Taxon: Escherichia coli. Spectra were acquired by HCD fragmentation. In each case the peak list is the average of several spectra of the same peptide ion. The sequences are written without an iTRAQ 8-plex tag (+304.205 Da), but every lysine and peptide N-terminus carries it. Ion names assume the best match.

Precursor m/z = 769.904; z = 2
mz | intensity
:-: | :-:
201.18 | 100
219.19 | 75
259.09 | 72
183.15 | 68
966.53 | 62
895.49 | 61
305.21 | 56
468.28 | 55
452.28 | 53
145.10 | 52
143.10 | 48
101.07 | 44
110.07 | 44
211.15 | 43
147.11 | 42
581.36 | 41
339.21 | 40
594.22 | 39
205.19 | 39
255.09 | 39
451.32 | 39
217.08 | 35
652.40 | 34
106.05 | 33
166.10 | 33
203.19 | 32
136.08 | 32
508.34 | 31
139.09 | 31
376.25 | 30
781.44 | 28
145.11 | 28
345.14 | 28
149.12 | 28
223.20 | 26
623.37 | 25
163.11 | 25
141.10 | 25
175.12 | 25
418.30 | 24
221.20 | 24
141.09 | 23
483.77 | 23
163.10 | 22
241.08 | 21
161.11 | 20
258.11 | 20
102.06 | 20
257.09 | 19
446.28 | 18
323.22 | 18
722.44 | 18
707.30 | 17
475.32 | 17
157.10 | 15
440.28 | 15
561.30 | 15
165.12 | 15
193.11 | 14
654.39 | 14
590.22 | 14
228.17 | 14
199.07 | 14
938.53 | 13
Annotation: 106.05 (y1), 468.28 (b1), 581.36 (b2), 652.40 (b3), 781.44 (b4), 895.49 (b5), 966.53 (b6), 217.08 (y2-H2O), 345.14 (y3-H2O), 440.28 (a1), 938.53 (a6), 339.21 (int PLQ), 101.07 (imm Q), 102.06 (imm E), 136.08 (imm Y), 305.21 (tag ion)
Best match: YLAENAPLQES, confident
Molecular formula: C61[13C]7H107N16[15N]O23
Bonds covered: 7 of 10
Species: Escherichia coli